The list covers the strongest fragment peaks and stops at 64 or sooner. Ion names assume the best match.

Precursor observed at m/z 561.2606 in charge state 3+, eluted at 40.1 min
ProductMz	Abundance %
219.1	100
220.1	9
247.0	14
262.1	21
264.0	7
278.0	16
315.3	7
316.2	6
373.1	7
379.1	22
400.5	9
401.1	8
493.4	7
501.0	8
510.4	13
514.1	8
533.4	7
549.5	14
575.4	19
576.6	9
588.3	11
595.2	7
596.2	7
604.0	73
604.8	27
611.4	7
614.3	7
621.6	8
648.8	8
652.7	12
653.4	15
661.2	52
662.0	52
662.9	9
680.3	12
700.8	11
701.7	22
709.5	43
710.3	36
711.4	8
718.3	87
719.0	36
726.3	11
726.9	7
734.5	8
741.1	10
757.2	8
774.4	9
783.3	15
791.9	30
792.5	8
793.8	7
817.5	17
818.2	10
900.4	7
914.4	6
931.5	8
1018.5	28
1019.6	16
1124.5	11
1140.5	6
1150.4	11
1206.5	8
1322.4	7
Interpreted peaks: [(278.0, "y2"), (379.1, "y3"), (680.3, "y6"), (817.5, "y7"), (931.5, "y8"), (1018.5, "y9"), (575.4, "y10²⁺"), (1206.5, "y11"), (604.0, "y11²⁺"), (661.2, "y12²⁺"), (718.3, "y13²⁺"), (791.9, "y14²⁺"), (247.0, "b2"), (914.4, "y8-NH3"), (219.1, "a2"), (1019.6, "y9 13C")]
Plausible peptides:
- VFNN[Deamidated]GMSNHSTITMK | 85%
- VFN[Deamidated]NGMSNHSTITMK | 5%
The site of the modification is ambiguous.
Modifications: deamidation on N4; Molecular formula: C70H112N20O24S2; Intensity explained: 46%; Cleavages seen: 11 of 14; Neutral mass: 1680.760 Da

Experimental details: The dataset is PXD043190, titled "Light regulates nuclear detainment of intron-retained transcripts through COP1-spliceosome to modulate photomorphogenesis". In terms of species, the sample is from Arabidopsis thaliana. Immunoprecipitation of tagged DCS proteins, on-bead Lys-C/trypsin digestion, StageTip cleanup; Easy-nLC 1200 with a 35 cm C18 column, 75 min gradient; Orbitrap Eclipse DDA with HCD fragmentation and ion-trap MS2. Recorded for this sample: genotype: DCS6 overexpression (YFP tag); treatment: immunoprecipitation bait DCS6 (YFP tag). enzyme=trypsin. The fragmentation method was HCD. The fragment scans are low resolution (about ±0.5 m/z).